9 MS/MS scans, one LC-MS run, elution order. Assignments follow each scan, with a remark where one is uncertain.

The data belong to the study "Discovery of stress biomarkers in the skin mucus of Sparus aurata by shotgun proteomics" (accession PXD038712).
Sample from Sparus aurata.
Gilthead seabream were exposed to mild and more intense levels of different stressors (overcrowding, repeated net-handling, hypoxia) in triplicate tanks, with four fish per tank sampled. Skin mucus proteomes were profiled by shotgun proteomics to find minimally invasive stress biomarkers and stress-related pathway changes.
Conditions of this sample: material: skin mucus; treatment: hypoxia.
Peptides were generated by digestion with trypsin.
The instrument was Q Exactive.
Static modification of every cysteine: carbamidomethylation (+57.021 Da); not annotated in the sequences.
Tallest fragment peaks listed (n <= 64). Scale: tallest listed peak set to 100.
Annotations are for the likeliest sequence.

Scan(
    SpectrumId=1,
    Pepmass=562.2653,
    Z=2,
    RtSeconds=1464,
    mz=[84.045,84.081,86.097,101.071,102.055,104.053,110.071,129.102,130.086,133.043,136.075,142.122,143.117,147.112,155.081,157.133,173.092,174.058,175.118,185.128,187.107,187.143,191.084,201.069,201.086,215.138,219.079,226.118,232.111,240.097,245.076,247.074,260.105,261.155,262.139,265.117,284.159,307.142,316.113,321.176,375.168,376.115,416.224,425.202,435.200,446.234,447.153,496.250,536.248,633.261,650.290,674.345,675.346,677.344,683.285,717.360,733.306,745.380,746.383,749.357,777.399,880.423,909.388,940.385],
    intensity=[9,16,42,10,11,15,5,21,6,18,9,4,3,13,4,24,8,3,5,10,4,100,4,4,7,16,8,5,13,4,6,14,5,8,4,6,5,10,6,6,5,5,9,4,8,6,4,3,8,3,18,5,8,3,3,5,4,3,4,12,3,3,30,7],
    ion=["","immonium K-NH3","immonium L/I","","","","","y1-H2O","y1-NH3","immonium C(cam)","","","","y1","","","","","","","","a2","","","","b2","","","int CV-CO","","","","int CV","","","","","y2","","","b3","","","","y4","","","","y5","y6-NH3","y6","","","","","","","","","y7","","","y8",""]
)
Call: TICVNTGACK (secure)
Calculated monoisotopic mass: 1122.5162 Da | Matched intensity: 54% | Source protein: NK-lysin (LOC115597422, A0A671U0E6) | Protein positions: 114-123 | Species: Sparus aurata | Residues whose order the peaks leave open: T1-I2, G7-A8

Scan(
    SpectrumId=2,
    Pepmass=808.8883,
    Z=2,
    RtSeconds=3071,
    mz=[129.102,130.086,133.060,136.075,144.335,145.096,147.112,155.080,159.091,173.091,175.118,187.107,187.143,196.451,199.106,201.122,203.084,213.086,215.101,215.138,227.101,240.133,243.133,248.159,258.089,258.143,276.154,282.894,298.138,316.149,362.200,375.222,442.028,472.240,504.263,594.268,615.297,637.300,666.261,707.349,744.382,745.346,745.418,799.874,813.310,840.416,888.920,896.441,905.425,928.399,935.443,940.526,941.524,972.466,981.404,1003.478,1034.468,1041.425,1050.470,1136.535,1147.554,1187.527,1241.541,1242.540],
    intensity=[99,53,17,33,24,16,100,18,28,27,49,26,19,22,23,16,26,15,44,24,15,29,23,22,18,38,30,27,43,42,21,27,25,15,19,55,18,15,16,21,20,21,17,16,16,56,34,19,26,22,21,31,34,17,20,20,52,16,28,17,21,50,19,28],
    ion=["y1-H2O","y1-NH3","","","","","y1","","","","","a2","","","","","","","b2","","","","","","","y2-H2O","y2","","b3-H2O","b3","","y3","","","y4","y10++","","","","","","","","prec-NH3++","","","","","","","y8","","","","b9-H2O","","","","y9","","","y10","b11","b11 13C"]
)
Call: DVTIHDCGTIEVEK as its M+1 isotope (probable)
Calculated monoisotopic mass: 1614.7559 Da | Matched intensity: 42% | Residues whose order the peaks leave open: D1-V2, C7-I10

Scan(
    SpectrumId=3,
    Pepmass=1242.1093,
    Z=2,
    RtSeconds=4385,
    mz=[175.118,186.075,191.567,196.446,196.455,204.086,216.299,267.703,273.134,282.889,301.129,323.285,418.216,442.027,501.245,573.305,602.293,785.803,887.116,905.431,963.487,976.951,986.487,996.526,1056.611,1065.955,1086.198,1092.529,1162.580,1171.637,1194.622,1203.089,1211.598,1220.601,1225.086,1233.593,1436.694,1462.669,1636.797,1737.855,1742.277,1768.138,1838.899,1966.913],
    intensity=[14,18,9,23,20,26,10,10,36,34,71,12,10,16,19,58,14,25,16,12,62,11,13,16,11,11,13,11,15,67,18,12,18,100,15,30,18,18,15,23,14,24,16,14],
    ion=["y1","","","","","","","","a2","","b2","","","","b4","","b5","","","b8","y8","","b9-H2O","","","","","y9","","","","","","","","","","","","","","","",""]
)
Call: HYTVTTTTVTREEPNTEFVTR as its M+1 isotope (probable)
Calculated monoisotopic mass: 2481.2136 Da | Matched intensity: 25% | Source protein: Junction plakoglobin a (JUP, A0A671TTF4) | Protein positions: 48-68 | Species: Sparus aurata | Residues whose order the peaks leave open: H1-Y2, T3-V4, V9-E12, P14-T20

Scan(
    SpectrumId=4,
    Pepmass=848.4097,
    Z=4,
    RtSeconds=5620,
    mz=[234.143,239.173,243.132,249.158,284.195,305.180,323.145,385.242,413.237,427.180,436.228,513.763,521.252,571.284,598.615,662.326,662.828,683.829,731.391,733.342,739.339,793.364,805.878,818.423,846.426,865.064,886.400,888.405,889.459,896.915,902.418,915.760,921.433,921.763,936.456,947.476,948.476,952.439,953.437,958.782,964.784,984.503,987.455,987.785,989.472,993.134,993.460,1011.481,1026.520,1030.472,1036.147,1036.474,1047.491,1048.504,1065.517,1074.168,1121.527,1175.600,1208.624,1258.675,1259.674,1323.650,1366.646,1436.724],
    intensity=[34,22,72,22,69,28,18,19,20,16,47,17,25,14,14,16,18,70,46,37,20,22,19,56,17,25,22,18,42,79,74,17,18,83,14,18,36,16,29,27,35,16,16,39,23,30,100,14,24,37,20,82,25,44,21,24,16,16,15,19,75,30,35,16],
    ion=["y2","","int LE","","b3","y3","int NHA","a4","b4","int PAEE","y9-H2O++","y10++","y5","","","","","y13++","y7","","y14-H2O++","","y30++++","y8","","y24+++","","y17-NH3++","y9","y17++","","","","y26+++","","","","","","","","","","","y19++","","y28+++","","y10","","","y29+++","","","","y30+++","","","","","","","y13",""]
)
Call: GLLESQGLSEHFN[Deamidated]GKPAEEPENHASPLSEASK (favoured); alternatively GLLESQGLSEHFNGKPAEEPENHASPLSEASK as its M+1 isotope (outside chance)
Source protein: PDZ and LIM domain 5b (PDLIM5, A0A671XU18) | Protein positions: 254-285 | Species: Sparus aurata

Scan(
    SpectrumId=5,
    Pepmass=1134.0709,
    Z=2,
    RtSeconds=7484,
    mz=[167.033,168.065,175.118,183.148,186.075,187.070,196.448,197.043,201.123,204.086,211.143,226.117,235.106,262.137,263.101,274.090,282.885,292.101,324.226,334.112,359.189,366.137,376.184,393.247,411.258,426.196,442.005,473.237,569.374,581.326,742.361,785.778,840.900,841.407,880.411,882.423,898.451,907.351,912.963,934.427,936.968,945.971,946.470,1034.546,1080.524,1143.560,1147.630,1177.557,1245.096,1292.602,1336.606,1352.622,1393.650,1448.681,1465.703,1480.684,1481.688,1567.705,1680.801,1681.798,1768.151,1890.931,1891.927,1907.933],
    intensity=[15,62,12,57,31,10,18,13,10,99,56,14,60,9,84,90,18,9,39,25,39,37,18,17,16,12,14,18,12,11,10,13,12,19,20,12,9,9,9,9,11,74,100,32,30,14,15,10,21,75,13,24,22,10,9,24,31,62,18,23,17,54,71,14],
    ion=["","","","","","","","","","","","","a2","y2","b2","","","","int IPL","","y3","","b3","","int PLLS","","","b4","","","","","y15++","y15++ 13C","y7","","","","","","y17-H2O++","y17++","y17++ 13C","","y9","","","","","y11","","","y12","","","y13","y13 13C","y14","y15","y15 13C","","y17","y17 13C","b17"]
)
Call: DFIPLLSSTPDTVSYRDPDK as its M+1 isotope (secure)
Calculated monoisotopic mass: 2265.1165 Da | Matched intensity: 52% | Source protein: Caspase-1 (casp1, A8E0J8) | Protein positions: 323-342 | Species: Sparus aurata | Residues whose order the peaks leave open: D1-F2, P10-D11, T12-V13, S14-D17, D19-K20

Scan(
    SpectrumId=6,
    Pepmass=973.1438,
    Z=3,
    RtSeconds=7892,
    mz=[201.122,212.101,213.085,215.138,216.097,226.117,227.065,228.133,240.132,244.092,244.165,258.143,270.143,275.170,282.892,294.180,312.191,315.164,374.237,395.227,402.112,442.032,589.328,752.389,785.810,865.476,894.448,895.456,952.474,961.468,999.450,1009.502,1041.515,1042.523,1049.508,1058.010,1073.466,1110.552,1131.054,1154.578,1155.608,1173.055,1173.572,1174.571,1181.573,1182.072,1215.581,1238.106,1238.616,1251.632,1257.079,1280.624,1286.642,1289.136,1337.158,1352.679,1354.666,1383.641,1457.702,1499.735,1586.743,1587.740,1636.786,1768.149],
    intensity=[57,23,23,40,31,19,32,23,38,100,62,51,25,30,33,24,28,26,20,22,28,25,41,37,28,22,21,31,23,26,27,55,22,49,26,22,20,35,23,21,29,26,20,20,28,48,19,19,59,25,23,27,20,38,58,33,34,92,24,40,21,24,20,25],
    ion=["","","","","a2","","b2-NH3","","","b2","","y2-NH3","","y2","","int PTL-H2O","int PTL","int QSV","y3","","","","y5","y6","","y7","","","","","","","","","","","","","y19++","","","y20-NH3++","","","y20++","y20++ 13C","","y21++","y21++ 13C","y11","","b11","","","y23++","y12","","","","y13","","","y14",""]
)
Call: DQPTLTFQSVYHFTNSGQLYSQVQK as its M+1 isotope (secure)
Calculated monoisotopic mass: 2915.4090 Da | Matched intensity: 41% | Source protein: BRISC and BRCA1-A complex member 2 (BABAM2, A0A671TR96) | Protein positions: 334-358 | Species: Sparus aurata | Residues whose order the peaks leave open: D1-Q2, P3-T4, F7-Y11, N15-Q18, S21-Q22, Q24-K25

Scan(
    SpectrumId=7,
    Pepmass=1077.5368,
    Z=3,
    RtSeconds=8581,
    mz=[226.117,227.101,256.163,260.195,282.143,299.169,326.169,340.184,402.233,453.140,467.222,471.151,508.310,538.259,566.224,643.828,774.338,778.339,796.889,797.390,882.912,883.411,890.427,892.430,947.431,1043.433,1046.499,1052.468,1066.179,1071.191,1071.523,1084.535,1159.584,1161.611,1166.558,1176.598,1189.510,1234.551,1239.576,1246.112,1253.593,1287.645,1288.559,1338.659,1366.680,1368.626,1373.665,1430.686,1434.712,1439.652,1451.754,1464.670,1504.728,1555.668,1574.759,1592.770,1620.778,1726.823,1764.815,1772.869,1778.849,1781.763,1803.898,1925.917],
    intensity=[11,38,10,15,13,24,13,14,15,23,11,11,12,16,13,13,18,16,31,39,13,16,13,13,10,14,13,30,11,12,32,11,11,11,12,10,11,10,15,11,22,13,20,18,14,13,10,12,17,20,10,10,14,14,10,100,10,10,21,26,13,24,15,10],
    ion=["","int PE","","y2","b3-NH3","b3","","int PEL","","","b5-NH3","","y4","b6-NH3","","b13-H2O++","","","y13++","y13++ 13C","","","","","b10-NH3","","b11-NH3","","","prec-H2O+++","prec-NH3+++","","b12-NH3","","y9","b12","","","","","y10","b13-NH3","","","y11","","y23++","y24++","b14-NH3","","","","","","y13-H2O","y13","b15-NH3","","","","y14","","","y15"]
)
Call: QGLANAGQSHVLQFWPELSEEERDTFLK as its M+1 isotope (probable)
Calculated monoisotopic mass: 3228.5840 Da | Matched intensity: 52% | Source protein: UDP-N-acetylglucosamine pyrophosphorylase 1, like 1 (UAP1L1, A0A671YFM0) | Protein positions: 9-36 | Species: Sparus aurata | Residues whose order the peaks leave open: Q1-L3, A6-L12, P16-E17, E20-D24, T25-F26, L27-K28

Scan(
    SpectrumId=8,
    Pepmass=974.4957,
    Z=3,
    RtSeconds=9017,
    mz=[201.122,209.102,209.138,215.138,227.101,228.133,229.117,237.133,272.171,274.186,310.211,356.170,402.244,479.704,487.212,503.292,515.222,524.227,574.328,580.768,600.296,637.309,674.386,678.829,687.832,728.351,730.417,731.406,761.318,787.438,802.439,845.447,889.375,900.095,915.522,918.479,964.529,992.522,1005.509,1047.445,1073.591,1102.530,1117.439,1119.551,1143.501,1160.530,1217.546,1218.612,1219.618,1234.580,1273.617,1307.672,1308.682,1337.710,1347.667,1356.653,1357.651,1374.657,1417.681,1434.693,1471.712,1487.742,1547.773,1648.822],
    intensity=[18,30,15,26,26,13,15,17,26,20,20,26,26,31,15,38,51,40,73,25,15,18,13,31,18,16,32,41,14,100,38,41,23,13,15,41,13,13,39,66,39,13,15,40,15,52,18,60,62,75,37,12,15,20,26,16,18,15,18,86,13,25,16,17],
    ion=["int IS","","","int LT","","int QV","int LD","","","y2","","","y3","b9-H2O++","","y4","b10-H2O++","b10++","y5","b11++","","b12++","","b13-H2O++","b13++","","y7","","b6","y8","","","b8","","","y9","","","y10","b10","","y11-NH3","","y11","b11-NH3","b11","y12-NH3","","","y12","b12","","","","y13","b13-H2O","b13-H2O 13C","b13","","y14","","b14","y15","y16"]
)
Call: CSRDELGASAILTISLDNSMGGVATQVR (probable)
Calculated monoisotopic mass: 2920.4383 Da | Matched intensity: 65% | Residues whose order the peaks leave open: C1-L6, G7-A8, S9-A10, G22-V23, V27-R28

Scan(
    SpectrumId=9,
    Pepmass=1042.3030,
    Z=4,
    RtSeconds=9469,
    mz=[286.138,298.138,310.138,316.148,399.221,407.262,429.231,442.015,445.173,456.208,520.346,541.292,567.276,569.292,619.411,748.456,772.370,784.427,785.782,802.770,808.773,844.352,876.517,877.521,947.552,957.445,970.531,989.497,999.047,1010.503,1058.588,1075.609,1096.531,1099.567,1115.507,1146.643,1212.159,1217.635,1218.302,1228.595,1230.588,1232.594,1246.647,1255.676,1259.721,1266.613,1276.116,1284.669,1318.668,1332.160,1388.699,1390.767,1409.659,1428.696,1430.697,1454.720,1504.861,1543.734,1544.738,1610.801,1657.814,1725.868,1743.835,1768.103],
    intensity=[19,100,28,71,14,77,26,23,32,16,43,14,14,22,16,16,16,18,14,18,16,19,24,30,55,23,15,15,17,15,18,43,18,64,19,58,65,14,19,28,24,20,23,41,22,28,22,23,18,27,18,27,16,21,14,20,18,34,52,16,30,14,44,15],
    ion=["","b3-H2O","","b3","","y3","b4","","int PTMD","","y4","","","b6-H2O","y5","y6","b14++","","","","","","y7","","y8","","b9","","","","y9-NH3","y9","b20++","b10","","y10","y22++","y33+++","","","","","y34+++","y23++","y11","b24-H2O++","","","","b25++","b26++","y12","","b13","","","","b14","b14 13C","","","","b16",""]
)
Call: DTVLSALNREPTMDISPETVGTLSLIMLAQAQEVIFLK and a sodium ion in place of a proton (+21.982 Da), position not fixed by the fragments (probable)
Source protein: Programmed cell death 6-interacting protein (pdcd6ip, A0A671U1Q6) | Protein positions: 164-201 | Species: Sparus aurata